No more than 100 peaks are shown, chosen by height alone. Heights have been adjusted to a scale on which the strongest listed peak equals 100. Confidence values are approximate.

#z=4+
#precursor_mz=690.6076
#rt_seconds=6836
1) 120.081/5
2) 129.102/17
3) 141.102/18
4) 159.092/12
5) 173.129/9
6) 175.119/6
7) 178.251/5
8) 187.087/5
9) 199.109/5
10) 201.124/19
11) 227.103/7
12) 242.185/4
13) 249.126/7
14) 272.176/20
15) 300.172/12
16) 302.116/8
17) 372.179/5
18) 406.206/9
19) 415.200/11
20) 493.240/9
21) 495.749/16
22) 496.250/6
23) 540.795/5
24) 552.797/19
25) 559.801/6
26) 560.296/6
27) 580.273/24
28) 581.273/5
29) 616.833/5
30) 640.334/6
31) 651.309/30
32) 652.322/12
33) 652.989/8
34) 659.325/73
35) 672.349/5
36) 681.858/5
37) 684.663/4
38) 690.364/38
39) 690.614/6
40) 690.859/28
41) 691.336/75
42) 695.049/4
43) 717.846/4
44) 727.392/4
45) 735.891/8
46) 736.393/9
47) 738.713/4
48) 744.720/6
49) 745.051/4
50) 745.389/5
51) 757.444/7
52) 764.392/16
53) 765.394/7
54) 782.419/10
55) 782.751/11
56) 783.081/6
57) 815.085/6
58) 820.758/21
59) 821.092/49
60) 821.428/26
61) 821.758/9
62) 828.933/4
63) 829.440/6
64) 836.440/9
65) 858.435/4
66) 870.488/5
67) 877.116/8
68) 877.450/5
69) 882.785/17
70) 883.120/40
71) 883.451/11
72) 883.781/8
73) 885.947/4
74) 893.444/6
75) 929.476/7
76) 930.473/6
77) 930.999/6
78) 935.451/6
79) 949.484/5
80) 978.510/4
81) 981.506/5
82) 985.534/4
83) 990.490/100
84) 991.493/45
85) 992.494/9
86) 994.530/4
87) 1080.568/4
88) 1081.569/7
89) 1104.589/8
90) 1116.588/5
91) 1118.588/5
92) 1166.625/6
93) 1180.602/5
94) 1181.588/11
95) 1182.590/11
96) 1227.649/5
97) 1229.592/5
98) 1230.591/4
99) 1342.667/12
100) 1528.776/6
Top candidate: IWDLEDKKEIEELKPEIASSGSSR
Match confidence: 0.99
Could also be: n/a
Molecular formula: C120H195N31O43
Backbone bonds with an ion: 13 of 23
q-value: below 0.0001
Protein match: Small ribosomal subunit protein RACK1 (rack-1, Q21215)
Protein positions: 264-287
Taxon: Caenorhabditis elegans
Observed mass: 2758.401 Da
Assigned peaks: {"175.119": "y1", "406.206": "y4", "493.240": "y5", "580.273": "y6", "651.309": "y7", "764.392": "y8", "893.444": "y9", "990.490": "y10", "495.749": "y10++", "1118.588": "y11", "559.801": "y11++", "1116.588": "y20++", "744.720": "y20+++", "782.419": "y21+++", "820.758": "y22+++", "882.785": "y23+++", "300.172": "b2", "415.200": "b3", "727.392": "b18+++", "672.349": "y13-NH3++", "985.534": "y18-H2O++", "1081.569": "b18-H2O++", "272.176": "a2", "690.614": "precursor++++", "372.179": "int EIE", "159.092": "imm W", "496.250": "y10++ iso1", "581.273": "y6 iso1", "745.051": "y20+++ iso1", "745.389": "y20+++ iso2", "765.394": "y8 iso1", "782.751": "y21+++ iso1", "783.081": "y21+++ iso2", "821.092": "y22+++ iso1", "821.428": "y22+++ iso2", "821.758": "y22+++ iso3", "883.120": "y23+++ iso1", "883.451": "y23+++ iso2", "883.781": "y23+++ iso3", "991.493": "y10 iso1", "992.494": "y10 iso2"}

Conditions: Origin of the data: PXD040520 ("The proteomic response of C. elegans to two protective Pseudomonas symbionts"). Species: Caenorhabditis elegans. Sample details: material: whole body; genotype: wild type; treatment: Pseudomonas lurida MYb11; time: 12 h post L4 (young adult); medium: peptone-free medium plates. The peptides come from proteins digested with trypsin. The peptide ions were fragmented by HCD; the mass spectrometer was Orbitrap Fusion Lumos.